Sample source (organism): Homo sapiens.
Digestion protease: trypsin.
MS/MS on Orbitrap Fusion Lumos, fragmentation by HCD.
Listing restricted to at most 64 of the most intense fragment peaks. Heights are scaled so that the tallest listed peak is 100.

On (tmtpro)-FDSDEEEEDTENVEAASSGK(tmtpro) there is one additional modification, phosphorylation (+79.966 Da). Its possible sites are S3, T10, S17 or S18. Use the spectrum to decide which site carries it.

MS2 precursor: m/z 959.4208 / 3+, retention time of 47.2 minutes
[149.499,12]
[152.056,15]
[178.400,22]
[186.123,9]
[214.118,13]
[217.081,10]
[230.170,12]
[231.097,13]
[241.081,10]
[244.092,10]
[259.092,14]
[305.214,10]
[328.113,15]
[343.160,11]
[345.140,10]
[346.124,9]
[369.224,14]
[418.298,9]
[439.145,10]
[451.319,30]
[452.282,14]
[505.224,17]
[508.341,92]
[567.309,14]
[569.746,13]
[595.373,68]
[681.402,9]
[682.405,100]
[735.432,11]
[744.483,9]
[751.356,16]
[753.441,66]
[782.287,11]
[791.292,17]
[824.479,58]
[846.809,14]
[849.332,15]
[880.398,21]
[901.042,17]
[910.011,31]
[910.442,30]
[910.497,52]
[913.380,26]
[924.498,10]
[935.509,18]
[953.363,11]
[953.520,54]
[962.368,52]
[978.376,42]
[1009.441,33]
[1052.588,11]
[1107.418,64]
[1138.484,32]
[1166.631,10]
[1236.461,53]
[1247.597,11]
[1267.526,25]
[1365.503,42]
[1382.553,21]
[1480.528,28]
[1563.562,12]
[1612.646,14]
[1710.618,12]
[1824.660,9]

Site: S3. Peptide: (tmtpro)-FDS(ph)DEEEEDTENVEAASSGK(tmtpro). The modification must be on S3, not on T10, to fit b(5) at 978.376, b(6) at 1107.418 and b(7) at 1236.461. For y(4) at 682.405, y(5) at 753.441 and b(6) at 1107.418, S3 gives a match and placement on S17 gives none. A fit to y(3) at 595.373, y(4) at 682.405 and y(5) at 753.441 is obtained with S3 and not with S18.

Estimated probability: 0.99
Annotated peaks: 186.123 internal-NV-CO, 214.118 internal-NV, 217.081 internal-DT, 231.097 internal-TE, 241.081 internal-EE-H2O, 244.092 internal-EN, 259.092 internal-EE, 305.214 cleaved tag, 328.113 internal-EDT-H2O, 343.160 internal-ENV, 345.140 internal-TEN, 346.124 internal-EDT, 451.319 y(1), 452.282 b(1), 508.341 y(2), 567.309 b(2), 595.373 y(3), 682.405 y(4), 735.432 y(5)-H2O, 751.356 b(4)-H3PO4, 753.441 y(5), 824.479 y(6), 849.332 b(4), 880.398 b(5)-H3PO4, 935.509 y(7)-H2O, 953.520 y(7), 978.376 b(5), 1009.441 b(6)-H3PO4, 1052.588 y(8), 1107.418 b(6), 1138.484 b(7)-H3PO4, 1166.631 y(9), 1236.461 b(7), 1267.526 b(8)-H3PO4, 1365.503 b(8), 1382.553 b(9)-H3PO4, 1480.528 b(9), 1563.562 b(10)-H2O, 1612.646 b(11)-H3PO4, 1710.618 b(11), 1824.660 b(12)